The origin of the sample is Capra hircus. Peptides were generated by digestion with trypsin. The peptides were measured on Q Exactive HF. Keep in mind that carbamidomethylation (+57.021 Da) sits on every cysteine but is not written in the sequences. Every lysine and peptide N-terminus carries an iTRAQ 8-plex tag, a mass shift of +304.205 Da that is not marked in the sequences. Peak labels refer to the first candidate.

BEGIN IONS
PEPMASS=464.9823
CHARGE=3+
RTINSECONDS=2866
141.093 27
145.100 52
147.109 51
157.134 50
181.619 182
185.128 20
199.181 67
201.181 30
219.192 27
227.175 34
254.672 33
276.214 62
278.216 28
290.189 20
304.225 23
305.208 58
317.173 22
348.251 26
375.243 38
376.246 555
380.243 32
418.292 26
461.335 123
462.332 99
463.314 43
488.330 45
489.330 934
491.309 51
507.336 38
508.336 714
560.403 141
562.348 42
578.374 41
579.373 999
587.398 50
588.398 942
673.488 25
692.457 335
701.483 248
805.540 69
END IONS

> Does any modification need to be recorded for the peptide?
None to report.

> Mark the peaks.
579.373 y2 +QK; 290.189 y2^2+; 692.457 y3 +L; 805.540 y4 +L; 488.330 y6^2+ +AV; 418.292 b1 +L; 489.330 b2 +A; 588.398 b3 +V; 701.483 b4 +L; 562.348 y2-NH3; 461.335 a2; 560.403 a3; 673.488 a4; 199.181 int LL-CO; 227.175 int LL; 305.208 intact tag

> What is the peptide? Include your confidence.
LAVLLQK - 0.95

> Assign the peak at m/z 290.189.
The ion y2^2+ gives the peak at m/z 290.189; it corresponds to the last 2 residues (QK), charge 2+.

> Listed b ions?
b1, b2, b3 and b4.